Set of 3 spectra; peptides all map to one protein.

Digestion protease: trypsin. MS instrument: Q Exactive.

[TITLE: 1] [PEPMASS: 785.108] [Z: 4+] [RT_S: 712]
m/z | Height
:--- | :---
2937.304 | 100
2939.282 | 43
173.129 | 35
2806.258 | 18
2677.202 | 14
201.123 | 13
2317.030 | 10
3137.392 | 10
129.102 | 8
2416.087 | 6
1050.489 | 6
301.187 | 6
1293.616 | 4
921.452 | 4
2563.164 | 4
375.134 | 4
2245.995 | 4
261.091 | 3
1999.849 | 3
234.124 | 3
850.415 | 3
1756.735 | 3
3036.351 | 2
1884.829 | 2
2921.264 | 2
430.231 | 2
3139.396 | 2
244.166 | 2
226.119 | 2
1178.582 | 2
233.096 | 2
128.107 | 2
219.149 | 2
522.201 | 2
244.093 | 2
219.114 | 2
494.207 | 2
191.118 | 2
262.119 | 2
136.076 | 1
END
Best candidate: TVMENFVAFVDKCCAADDKEACFAVEGPK (confident, 99%)
Annotated peaks:
244.166 → y2
301.187 → y3
430.231 → y4
850.415 → y8
921.452 → y9
1050.489 → y10
1178.582 → y11
1293.616 → y12
1756.735 → y17
1884.829 → y18
1999.849 → y19
2245.995 → y21
2317.030 → y22
2416.087 → y23
2563.164 → y24
2677.202 → y25
2806.258 → y26
2937.304 → y27
3036.351 → y28
201.123 → b2
129.102 → y1-18
173.129 → a2
3137.392 → parent
191.118 → int AF-28
219.114 → int AF
233.096 → int ME-28
234.124 → int NF-28
244.093 → int EN
261.091 → int ME
262.119 → int NF
375.134 → int MEN
522.201 → int MENF

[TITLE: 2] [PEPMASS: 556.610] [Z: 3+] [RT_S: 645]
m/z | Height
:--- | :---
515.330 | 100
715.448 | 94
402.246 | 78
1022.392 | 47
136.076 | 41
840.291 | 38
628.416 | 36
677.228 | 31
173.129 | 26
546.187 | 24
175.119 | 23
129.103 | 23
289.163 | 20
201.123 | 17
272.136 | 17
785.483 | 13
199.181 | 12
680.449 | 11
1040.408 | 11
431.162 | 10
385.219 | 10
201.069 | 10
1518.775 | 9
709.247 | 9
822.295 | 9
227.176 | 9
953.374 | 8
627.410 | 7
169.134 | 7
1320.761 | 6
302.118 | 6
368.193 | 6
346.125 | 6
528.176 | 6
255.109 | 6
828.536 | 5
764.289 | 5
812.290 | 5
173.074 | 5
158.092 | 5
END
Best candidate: MPCTEDYLSLILNR (confident, 99%)
Annotated peaks:
175.119 → y1
289.163 → y2
402.246 → y3
515.330 → y4
628.416 → y5
715.448 → y6
828.536 → y7
677.228 → b6
840.291 → b7
953.374 → b8
1040.408 → b9
158.092 → y1-17
272.136 → y2-17
385.219 → y3-17
1518.775 → y13-18
1022.392 → b9-18
173.074 → int PC-28
173.129 → int LS-28
199.181 → int LI-28
201.069 → int PC
201.123 → int LS
227.176 → int LI
302.118 → int PCT
346.125 → int TED
431.162 → int PCTE
546.187 → int PCTED
709.247 → int PCTEDY
136.076 → imm. Y

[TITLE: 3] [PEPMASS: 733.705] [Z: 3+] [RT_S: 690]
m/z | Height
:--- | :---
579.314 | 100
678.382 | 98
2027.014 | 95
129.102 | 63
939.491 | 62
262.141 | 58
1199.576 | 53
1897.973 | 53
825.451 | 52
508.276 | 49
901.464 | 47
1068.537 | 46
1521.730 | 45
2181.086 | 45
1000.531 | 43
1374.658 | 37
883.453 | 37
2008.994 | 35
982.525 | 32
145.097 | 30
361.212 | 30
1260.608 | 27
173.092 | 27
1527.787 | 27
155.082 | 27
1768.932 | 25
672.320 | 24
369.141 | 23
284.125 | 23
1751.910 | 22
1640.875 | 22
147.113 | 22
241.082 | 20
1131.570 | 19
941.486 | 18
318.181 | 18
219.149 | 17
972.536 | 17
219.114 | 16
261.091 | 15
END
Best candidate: ATEEQLKTVMENFVAFVDK (confident, 99%)
Annotated peaks:
147.113 → y1
262.141 → y2
361.212 → y3
508.276 → y4
579.314 → y5
678.382 → y6
825.451 → y7
939.491 → y8
1068.537 → y9
1199.576 → y10
1527.787 → y13
1640.875 → y14
1768.932 → y15
1897.973 → y16
2027.014 → y17
173.092 → b2
672.320 → b6
901.464 → b8
1000.531 → b9
1131.570 → b10
1260.608 → b11
1374.658 → b12
1521.730 → b13
129.102 → y1-18
1751.910 → y15-17
2008.994 → y17-18
155.082 → b2-18
284.125 → b3-18
883.453 → b8-18
982.525 → b9-18
145.097 → a2
972.536 → a9
219.114 → int AF
261.091 → int ME
318.181 → int FVA

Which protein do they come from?
Albumin (ALB, P02769, Bos taurus).

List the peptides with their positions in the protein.
MPCTEDYLSLILNR (469-482), ATEEQLKTVMENFVAFVDK (562-580), TVMENFVAFVDKCCAADDKEACFAVEGPK (569-597).

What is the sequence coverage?
Residue count: 50 covered of 607 total (8%).